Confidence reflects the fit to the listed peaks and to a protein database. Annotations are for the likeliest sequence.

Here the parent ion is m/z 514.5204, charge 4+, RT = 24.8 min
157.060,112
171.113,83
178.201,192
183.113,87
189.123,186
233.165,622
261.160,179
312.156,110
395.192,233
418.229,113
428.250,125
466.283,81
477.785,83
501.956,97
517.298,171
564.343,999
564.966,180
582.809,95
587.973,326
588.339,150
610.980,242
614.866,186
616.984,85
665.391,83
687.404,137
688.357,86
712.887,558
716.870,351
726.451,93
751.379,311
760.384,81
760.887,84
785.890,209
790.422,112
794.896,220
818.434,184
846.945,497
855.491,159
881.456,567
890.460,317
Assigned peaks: 189.123 [y2]; 261.160 [b2]; 712.887 [b13(2+)]; 818.434 [b16(2+)]; 846.945 [b17(2+)]; 564.966 [b17(3+)]; 890.460 [b18(2+)]; 171.113 [y2-H2O]; 881.456 [b18-H2O(2+)]; 233.165 [a2]
Candidate: FITDRPSTKVHAAPGGGSSLG
Estimated confidence: probable
Formula: C89H143N27O29; Theoretical neutral mass: 2054.0545 Da; Mass error: -1.0 ppm; Matched intensity: 38%; Cleavages seen: 6 of 20; Stretches of unproven order: F1-I2, T3-A13, P14-G16, L20-G21

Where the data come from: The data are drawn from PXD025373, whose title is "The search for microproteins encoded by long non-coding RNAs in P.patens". The sample was obtained from Physcomitrium patens. Sample conditions: material: gametophore; extract: endogenous peptides. Undigested sample; no protease applied. The mass spectrometer used was Q Exactive HF, with HCD as the fragmentation method.